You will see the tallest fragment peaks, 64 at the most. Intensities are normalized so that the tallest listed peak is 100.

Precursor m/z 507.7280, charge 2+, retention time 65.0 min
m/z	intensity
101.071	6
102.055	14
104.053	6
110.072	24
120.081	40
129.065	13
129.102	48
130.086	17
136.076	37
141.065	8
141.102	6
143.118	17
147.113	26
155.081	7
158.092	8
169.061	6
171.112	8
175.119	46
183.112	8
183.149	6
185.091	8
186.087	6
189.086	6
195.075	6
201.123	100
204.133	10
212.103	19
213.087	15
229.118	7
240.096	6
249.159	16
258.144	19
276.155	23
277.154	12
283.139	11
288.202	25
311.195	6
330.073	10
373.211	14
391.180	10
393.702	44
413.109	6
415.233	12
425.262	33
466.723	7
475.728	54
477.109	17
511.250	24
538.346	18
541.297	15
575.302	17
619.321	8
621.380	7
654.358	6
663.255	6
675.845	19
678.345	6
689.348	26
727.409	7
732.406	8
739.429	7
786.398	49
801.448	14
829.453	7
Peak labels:
175.12 y1 +R
288.20 y2 +I
425.26 y3 +H
538.35 y4 +L
330.07 b3 +C[+39.9949]GE
477.11 b4 +M[+15.9949]
158.09 y1-NH3
621.38 y5-CH4SO
413.11 b4-CH4SO
663.26 b6-CH4SO
475.73 precursor-CH4SO++
102.06 imm E
104.05 imm M
110.07 imm H
Match: C[+39.9949]GEM[+15.9949]LHIR (fair)
Neutral mass: 1013.441 Da

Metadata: Taxon: Mus musculus. Conditions of this sample: genotype: wild type; material: intestine; extract: integral membrane fraction (carbonate-extracted); time: adult. For digestion, trypsin was used.